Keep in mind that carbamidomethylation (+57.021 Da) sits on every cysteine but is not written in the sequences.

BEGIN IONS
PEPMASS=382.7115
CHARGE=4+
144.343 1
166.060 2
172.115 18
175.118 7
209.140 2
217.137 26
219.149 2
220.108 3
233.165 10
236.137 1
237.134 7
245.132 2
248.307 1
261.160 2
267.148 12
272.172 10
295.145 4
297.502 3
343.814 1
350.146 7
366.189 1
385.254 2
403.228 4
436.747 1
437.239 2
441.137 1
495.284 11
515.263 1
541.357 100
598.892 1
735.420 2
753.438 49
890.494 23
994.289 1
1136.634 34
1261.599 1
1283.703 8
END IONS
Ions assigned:
175.118	y1
272.172	y2
541.357	y4
753.438	y6
890.494	y7
297.502	y7^3
495.284	y8^2
1136.634	y9
1283.703	y10
245.132	b2
735.420	y6-H2O
436.747	y7-H2O^2
437.239	y7-NH3^2
217.137	a2
209.140	internal-VH-CO
233.165	internal-LF-CO
237.134	internal-VH
261.160	internal-LF
267.148	internal-FF-CO
295.145	internal-FF
350.146	internal-HPD
ID: MLFFVHPDLRPR, probability 99%
Modified residues: none | Elemental formula: C72H110N20O15S | Calculated mass: 1526.8180 Da | Precursor mass error: -0.7 ppm | Share of listed intensity explained: 88% | Bond coverage: 8 of 11 | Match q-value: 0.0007 | Protein: Casein kinase II subunit beta (kin-10, P28548) | Protein's organism: Caenorhabditis elegans | Measured neutral mass: 1526.817 Da | Cleavage: one end was not made by the enzyme | Residues whose order the peaks leave open: M1-L2, P7-D8, L9-R10

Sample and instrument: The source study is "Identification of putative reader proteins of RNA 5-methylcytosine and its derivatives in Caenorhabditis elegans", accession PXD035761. The origin of the sample is Caenorhabditis elegans. Conditions of this sample: material: whole worm lysate, RNA bait pulldown; time: gravid adult; medium: NGM plates with E. coli HB101. The digesting enzyme was trypsin. Measurements were performed with Q Exactive as the instrument. Fragments with a clear isotope pattern were recalculated as singly charged ions.